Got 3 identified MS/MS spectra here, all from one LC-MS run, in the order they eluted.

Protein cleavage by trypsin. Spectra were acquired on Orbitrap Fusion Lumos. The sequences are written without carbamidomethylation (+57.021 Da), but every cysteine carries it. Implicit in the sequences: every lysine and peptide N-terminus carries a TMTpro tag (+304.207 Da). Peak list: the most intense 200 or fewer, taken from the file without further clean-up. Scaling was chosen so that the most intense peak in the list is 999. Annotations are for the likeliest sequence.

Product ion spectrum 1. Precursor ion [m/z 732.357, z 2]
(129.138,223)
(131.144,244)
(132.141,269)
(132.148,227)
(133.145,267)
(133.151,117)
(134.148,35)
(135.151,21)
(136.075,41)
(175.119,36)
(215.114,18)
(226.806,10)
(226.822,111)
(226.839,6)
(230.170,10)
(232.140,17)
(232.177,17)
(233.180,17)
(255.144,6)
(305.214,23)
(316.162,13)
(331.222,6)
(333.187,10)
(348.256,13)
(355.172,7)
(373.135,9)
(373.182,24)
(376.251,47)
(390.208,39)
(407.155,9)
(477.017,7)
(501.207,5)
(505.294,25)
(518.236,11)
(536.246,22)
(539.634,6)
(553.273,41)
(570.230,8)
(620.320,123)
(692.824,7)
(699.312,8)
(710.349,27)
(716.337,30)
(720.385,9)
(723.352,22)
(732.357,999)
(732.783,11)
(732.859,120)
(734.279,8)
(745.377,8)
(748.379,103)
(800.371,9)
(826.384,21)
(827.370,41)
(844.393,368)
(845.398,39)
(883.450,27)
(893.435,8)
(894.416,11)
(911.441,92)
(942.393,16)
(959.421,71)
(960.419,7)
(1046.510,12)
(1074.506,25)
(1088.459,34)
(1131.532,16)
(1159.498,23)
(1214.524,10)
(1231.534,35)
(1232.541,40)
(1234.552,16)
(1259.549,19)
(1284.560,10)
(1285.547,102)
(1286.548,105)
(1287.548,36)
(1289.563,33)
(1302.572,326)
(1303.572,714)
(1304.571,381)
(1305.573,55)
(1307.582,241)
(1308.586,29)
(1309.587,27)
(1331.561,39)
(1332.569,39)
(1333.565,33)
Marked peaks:
129.138,reporter
131.144,reporter
132.141,reporter
132.148,reporter
133.145,reporter
133.151,reporter
134.148,reporter
135.151,reporter
136.075,Y immonium
175.119,y1
215.114,y2-NH3
232.140,y2
305.214,whole tag
316.162,y3-NH3
333.187,y3
348.256,a1
373.135,EN(+0.98)Q internal
373.182,y4-NH3
376.251,b1
390.208,y4
407.155,N(+0.98)QY internal
505.294,b2
536.246,y5-NH3
553.273,y5
620.320,b3
699.312,y6-NH3
716.337,y6
720.385,a4
723.352,parent-H2O(2+)
732.357,parent(2+)
732.859,parent(2+) M+1
748.379,b4
826.384,y7-H2O
827.370,y7-NH3
844.393,y7
845.398,y7 M+1
883.450,a5
893.435,b5-H2O
894.416,b5-NH3
911.441,b5
942.393,y8-NH3
959.421,y8
960.419,y8 M+1
1046.510,a6
1074.506,b6
1088.459,y9
1131.532,b7
Sequence: AEN(+0.98)QYYGTGR - 99%
Mods: deamidation on N3

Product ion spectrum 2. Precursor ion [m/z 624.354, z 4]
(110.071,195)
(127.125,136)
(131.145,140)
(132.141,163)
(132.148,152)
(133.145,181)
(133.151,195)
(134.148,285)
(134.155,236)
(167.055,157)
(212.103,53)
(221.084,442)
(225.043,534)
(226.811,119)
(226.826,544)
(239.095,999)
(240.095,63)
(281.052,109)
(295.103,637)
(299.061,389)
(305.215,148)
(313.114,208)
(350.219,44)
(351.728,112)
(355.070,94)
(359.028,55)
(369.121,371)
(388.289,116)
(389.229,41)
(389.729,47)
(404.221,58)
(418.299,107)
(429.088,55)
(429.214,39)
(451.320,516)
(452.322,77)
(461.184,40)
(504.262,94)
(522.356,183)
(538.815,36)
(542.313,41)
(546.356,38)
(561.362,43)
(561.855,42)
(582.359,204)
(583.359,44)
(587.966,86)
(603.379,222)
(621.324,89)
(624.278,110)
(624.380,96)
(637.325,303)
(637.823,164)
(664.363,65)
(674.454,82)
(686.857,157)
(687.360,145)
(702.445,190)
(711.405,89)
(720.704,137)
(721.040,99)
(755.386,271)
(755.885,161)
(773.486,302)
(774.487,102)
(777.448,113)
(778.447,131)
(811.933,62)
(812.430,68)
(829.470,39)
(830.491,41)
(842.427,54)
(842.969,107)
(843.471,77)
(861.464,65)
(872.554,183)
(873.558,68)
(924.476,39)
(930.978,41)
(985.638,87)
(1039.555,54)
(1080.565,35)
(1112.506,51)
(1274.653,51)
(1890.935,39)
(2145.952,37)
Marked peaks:
110.071,H immonium
127.125,reporter
131.145,reporter
132.141,reporter
132.148,reporter
133.145,reporter
133.151,reporter
134.148,reporter
134.155,reporter
305.215,whole tag
350.219,VIH internal
418.299,b1
451.320,y1
452.322,y1 M+1
546.356,b3
561.855,b9(2+)
582.359,y2
583.359,y2 M+1
603.379,b4
637.325,y9(2+)
637.823,y9(2+) M+1
674.454,a5
686.857,y10(2+)
687.360,y10(2+) M+1
702.445,b5
711.405,y3
755.386,y11(2+)
755.885,y11(2+) M+1
773.486,b6
774.487,b6 M+1
811.933,y12(2+)
812.430,y12(2+) M+1
842.969,b15(2+)
843.471,b15(2+) M+1
861.464,y13(2+)
872.554,b7
873.558,b7 M+1
985.638,b8
Sequence: LAGGVAVIHVGAPSEVEMK with a sodium ion in place of a proton (+21.982 Da) (unlocalised) - 90%
Protein match: Chaperonin GroEL (groEL, Q6MRI1)
Species: Bdellovibrio bacteriovorus

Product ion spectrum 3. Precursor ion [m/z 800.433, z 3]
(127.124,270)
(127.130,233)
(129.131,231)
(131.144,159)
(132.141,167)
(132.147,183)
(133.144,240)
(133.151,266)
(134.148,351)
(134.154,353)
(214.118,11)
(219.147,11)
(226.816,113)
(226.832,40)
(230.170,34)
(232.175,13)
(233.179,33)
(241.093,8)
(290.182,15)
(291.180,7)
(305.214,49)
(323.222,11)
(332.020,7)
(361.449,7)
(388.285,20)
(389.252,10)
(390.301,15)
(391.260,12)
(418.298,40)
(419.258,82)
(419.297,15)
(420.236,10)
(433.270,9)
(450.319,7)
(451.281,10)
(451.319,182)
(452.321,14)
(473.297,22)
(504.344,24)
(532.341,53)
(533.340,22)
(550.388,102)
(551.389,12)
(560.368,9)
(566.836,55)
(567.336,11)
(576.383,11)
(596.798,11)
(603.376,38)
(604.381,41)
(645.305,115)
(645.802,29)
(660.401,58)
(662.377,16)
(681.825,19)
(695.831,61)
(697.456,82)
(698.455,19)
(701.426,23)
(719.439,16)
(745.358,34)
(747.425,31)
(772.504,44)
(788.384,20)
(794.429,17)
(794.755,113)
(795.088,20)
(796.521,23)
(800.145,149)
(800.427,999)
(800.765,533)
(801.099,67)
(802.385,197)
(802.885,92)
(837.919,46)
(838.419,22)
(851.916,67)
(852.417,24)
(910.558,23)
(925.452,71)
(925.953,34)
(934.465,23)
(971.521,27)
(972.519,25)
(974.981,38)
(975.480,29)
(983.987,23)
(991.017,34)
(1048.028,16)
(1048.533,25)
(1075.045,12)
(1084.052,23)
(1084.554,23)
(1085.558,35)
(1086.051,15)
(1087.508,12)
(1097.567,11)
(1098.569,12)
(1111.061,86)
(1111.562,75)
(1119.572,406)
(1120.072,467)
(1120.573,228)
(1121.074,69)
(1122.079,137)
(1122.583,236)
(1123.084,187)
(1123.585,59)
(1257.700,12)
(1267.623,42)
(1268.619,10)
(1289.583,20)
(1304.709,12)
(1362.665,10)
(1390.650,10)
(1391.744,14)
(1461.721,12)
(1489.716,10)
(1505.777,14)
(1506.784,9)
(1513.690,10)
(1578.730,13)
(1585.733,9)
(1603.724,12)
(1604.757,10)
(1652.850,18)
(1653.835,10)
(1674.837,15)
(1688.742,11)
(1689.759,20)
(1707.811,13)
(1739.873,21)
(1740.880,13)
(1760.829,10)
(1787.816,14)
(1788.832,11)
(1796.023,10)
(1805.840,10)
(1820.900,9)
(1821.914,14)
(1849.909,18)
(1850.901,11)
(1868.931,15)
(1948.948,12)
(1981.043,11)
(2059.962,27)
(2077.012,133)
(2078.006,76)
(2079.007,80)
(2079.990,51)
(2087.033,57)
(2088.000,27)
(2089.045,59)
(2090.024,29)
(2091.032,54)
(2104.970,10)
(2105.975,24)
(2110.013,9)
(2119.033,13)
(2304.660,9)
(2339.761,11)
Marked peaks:
127.124,reporter
127.130,reporter
129.131,reporter
131.144,reporter
132.141,reporter
132.147,reporter
133.144,reporter
133.151,reporter
134.148,reporter
134.154,reporter
305.214,whole tag
391.260,a1
419.258,b1
451.319,y1
452.321,y1 M+1
504.344,a2
532.341,b2
533.340,b2 M+1
550.388,y2
551.389,y2 M+1
660.401,b3
697.456,y3
698.455,y3 M+1
719.439,a4
747.425,b4
794.429,parent-H2O(3+)
794.755,parent-NH3(3+)
795.088,parent-NH3(3+) M+1
796.521,y4
800.427,parent(3+)
800.765,parent(3+) M+1
801.099,parent(3+) M+2
910.558,y5
925.452,y14-H2O(2+)
925.953,y14-H2O(2+) M+1
934.465,y14(2+)
991.017,y15(2+)
1289.583,b9
1304.709,y9
1390.650,b10
1391.744,y10
1461.721,a11
1489.716,b11
1505.777,y11
1506.784,y11 M+1
1585.733,b12-H2O
1652.850,y12
1739.873,y13
1740.880,y13 M+1
1849.909,b14
1850.901,b14 M+1
1948.948,b15
1981.043,y15
Sequence: NIQSFNSGDTVNVFVK, carrying a sodium ion in place of a proton (+21.982 Da) at an undetermined site - 90%
Protein match: Large ribosomal subunit protein bL19 (rplS, Q6ML99)
Species: Bdellovibrio bacteriovorus